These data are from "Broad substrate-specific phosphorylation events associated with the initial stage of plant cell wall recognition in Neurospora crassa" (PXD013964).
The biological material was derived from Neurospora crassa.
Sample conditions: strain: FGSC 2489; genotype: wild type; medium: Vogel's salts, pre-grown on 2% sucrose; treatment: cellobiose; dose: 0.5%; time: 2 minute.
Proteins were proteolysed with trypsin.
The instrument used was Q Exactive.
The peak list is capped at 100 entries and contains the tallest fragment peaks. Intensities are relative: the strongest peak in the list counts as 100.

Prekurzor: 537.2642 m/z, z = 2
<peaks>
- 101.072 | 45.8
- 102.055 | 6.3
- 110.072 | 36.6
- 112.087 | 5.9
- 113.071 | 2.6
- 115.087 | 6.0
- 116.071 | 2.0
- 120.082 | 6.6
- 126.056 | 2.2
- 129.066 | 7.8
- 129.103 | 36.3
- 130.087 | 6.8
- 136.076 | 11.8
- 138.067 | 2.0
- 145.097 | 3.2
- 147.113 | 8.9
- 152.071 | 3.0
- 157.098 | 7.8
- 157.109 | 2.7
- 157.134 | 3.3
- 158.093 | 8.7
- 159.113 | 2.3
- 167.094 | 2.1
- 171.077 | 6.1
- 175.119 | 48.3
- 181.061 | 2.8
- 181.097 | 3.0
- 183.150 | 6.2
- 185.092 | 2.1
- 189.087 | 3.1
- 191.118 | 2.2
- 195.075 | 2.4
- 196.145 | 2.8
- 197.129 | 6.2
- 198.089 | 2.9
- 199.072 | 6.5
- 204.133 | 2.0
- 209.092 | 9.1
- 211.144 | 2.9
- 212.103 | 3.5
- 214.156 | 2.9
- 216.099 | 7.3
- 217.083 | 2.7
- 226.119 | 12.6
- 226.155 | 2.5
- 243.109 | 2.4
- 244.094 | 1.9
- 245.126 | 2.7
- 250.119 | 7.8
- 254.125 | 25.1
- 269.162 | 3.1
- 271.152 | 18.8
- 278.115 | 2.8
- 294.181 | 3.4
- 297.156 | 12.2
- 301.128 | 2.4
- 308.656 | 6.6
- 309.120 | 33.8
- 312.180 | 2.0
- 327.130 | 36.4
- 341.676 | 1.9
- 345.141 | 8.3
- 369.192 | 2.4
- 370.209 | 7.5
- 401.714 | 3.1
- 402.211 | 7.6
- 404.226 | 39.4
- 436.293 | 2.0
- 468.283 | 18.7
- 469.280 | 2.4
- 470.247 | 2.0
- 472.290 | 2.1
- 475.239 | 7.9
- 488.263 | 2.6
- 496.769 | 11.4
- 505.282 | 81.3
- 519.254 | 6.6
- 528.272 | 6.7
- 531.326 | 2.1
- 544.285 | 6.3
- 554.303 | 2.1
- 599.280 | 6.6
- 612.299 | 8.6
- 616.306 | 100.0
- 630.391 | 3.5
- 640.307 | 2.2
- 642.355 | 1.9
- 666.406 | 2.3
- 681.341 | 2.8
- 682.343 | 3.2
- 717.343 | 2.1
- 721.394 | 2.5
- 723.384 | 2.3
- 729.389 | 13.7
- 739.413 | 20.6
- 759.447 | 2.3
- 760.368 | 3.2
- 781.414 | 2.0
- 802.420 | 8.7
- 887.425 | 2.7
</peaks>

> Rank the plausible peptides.
ESQIPDTQR - 98%

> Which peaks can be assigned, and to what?
imm Q 101.072, a_1 102.055, imm R-NH3 112.087, y_1-H2O 157.109, y_1-NH3 158.093, y_1 175.119, a_2 189.087, b_2-H2O 199.072, b_2 217.083, y_5²⁺ 308.656, b_3-H2O 327.130, b_3 345.141, y_3 404.226, y_4 519.254, y_5-NH3 599.280, y_5 616.306, y_6 729.389